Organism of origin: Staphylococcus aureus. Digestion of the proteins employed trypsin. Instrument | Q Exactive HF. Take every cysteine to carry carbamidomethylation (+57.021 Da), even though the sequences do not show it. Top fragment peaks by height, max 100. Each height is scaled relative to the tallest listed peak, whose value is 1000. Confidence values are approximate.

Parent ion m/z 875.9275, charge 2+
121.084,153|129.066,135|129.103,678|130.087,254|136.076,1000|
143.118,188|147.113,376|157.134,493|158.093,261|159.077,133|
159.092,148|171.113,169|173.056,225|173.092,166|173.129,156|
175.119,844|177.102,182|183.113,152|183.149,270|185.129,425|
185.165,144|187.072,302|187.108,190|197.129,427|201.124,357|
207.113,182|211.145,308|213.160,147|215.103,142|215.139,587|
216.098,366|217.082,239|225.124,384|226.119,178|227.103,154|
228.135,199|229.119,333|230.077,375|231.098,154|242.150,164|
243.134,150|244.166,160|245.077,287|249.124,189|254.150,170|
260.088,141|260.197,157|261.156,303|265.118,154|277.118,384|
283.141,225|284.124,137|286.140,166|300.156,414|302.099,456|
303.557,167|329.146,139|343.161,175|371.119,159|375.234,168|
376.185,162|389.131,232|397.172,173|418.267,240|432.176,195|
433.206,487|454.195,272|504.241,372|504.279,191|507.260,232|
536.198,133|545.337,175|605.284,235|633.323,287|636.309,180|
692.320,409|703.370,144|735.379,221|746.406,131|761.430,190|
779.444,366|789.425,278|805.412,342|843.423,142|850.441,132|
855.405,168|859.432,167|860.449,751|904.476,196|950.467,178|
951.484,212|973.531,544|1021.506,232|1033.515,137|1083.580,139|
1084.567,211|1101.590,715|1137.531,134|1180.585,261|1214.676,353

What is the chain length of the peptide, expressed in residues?
A total of 17 residues.

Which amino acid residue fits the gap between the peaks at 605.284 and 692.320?
The gap is 87.036, which matches serine (S), residue mass 87.032.

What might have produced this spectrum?
ELGDGVFEVLSTAGDNK - 99%

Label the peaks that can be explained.
y1 147.113 | y2 261.156 | y3 376.185 | y4 433.206 | y5 504.241 | y6 605.284 | y7 692.320 | y8 805.412 | y9 904.476 | y10 1033.515 | y11 1180.585 | b2 243.134 | b3 300.156 | y1-H2O 129.103 | y1-NH3 130.087 | b2-H2O 225.124 | b4-H2O 397.172 | b5-H2O 454.195 | a2 215.139 | internal GDG 230.077 | internal LGD 286.140 | internal GDGV 329.146 | internal LGDG 343.161

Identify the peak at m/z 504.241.
mz=504.241; ion=y5; description=the last 5 residues (AGDNK), charge 1+